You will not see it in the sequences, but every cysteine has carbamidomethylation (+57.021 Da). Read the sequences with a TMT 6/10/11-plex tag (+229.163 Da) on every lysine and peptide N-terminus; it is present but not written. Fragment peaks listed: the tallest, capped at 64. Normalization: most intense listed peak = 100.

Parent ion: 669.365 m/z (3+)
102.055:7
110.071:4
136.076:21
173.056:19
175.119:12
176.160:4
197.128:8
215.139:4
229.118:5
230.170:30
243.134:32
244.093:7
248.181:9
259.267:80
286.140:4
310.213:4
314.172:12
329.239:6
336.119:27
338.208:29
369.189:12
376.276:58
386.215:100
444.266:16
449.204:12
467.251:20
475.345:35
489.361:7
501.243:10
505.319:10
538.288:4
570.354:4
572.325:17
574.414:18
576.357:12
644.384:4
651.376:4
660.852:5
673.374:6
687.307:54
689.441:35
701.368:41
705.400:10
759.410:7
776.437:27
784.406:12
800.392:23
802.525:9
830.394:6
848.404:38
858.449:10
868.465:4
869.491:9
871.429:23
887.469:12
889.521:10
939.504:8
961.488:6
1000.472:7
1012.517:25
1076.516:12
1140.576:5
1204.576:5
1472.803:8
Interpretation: VDQEM(ox)LDQIDVVK
Conf.: near certain
PTMs: oxidation on M5
Bond coverage: 12 of 12
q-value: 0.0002
Protein match: PTS system trehalose-specific EIIBC component (treP, P39794)
Protein positions: 41-53
Measured neutral mass: 2005.073 Da
Order not fixed by the main ion series: none
Fragment assignments:
- 376.276: y1
- 475.345: y2
- 574.414: y3
- 689.441: y4
- 802.525: y5
- 329.239: b1
- 444.266: b2
- 572.325: b3
- 701.368: b4
- 848.404: b5
- 961.488: b6
- 1076.516: b7
- 1204.576: b8
- 784.406: b5-CH4SO
- 830.394: b5-H2O
- 1012.517: b7-CH4SO
- 1140.576: b8-CH4SO
- 673.374: a4
- 314.172: internal-DVV
- 102.055: imm(E)
- 230.170: whole tag

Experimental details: Species of origin: Bacillus subtilis PY79. Experimental condition: strain: PY79; material: mature spores; extract: high pH reversed-phase peptide fraction; fraction: 1. The proteins underwent trypsin digestion. What were the spectra measured on? Orbitrap Fusion.